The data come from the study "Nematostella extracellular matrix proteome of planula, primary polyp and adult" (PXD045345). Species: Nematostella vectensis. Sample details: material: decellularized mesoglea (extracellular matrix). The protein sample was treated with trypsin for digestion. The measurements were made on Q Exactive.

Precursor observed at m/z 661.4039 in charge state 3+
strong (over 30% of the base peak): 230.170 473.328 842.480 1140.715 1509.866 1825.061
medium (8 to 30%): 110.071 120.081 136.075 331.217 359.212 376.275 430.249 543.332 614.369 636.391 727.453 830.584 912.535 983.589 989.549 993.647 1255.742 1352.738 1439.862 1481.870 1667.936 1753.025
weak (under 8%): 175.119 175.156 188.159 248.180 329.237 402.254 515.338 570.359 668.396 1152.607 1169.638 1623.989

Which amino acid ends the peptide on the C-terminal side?
K = lysine.

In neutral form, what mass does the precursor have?
Computed: 1981.190 Da. Method: (m/z − 1.00728) × 3.

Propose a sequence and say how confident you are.
  [+229.1629]-EAIALDFYK[+229.1629]PK[+229.1629]	0.99

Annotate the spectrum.
230.170 (tag ion) | 473.328 (y2) | 1140.715 (y5) | 842.480 (b6) | 1509.866 (b9) | 430.249 (b2) | 359.212 (b1) | 614.369 (b4) | 543.332 (b3) | 376.275 (y1) | 830.584 (y3) | 1439.862 (y8) | 120.081 (imm. F) | 136.075 (imm. Y) | 1255.742 (y6) | 727.453 (b5) | 989.549 (b7) | 993.647 (y4) | 331.217 (a1) | 1481.870 (a9) | 1623.989 (y10) | 402.254 (a2) | 1152.607 (b8) | 515.338 (a3) | 668.396 (int FYK[+229.1629])

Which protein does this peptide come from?
Uncharacterized protein (NEMVEDRAFT_v1g248270, A7SZV2), residues 443 to 453.

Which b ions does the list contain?
b1, b2, b3, b4, b5, b6, b7, b8 and b9.